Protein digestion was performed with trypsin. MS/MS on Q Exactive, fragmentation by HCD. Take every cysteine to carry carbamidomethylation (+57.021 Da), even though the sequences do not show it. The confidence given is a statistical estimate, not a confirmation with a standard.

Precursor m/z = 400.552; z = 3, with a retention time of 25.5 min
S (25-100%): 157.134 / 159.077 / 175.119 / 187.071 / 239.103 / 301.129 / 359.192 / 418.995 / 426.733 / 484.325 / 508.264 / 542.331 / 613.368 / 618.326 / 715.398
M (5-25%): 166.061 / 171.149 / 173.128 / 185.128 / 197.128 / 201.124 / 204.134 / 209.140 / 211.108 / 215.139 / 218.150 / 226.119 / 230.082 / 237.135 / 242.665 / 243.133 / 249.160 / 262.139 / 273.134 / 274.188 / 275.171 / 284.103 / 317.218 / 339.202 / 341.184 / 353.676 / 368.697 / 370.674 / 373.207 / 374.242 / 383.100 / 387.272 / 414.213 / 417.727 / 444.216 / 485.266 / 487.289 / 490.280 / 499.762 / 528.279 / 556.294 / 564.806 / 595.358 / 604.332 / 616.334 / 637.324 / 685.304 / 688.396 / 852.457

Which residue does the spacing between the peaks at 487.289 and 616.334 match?
It works out to 129.045, which fits glutamate (E) (residue mass 129.043).

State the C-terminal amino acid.
K, that is, lysine.

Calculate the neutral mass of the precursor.
The expression (m/z − 1.00728) × 3 evaluates to 1198.634 Da.

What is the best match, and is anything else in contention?
ALYHVEKPDK (0.99)

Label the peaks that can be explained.
y2+ (262.139), y3+ (359.192), y4+ (487.289), y5+ (616.334), y6+ (715.398), y7+ (852.457), y7++ (426.733), y8++ (508.264), y9++ (564.806), b2+ (185.128), y3-H2O+ (341.184), y7-H2O++ (417.727), y9-NH3++ (556.294), a2+ (157.134), internal-LYH (414.213)

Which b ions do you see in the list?
b2.

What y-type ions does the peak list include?
y2, y3, y4, y5, y6, y7, y8 and y9.

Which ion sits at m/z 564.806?
You are looking at y9++ at m/z 564.806, which corresponds to the last 9 residues (LYHVEKPDK), charge 2+.